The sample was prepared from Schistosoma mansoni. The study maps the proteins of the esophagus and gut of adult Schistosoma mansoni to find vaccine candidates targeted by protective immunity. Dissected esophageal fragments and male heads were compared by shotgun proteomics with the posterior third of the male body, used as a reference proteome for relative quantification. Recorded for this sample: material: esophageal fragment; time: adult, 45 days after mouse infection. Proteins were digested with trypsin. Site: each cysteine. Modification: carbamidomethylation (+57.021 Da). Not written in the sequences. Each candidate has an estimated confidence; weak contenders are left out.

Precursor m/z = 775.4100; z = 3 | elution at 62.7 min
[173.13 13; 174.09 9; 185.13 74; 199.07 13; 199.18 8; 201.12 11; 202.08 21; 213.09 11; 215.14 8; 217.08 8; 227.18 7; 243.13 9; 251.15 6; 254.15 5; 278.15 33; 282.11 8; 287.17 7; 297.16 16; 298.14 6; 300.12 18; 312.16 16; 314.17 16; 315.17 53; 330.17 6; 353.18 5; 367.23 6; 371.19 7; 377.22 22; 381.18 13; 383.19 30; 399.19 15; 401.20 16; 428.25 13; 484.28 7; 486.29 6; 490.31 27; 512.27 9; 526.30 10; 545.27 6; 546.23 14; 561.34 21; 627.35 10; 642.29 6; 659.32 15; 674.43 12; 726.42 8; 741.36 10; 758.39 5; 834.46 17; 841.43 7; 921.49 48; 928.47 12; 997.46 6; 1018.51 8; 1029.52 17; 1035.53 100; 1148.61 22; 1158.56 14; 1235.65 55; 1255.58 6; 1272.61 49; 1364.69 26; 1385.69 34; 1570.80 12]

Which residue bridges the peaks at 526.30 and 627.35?
Measured gap 101.05 versus residue mass 101.05: a match to threonine (T).

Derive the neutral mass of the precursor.
In daltons, 2323.208, from (m/z − 1.00728) × 3.

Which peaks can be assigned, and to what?
174.09 = a2; 202.08 = b2; 282.11 = internal-PDS-18; 287.17 = a3; 297.16 = b3-18; 298.14 = b3-17; 300.12 = internal-PDS; 315.17 = b3; 399.19 = internal-PDSV; 428.25 = b4; 512.27 = internal-PDSVI; 526.30 = y4; 627.35 = y5; 726.42 = y6; 841.43 = y7; 928.47 = y8; 1029.52 = y9; 1158.56 = y10; 1255.58 = y11-17; 1272.61 = y11; 1385.69 = y12

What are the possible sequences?
NSLLLPDSVINETSDVTHLEK
Est. probability: 90%
Alternatives: -

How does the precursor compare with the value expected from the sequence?
Taking 775.4042 as the calculated m/z, the error equals +7.5 ppm.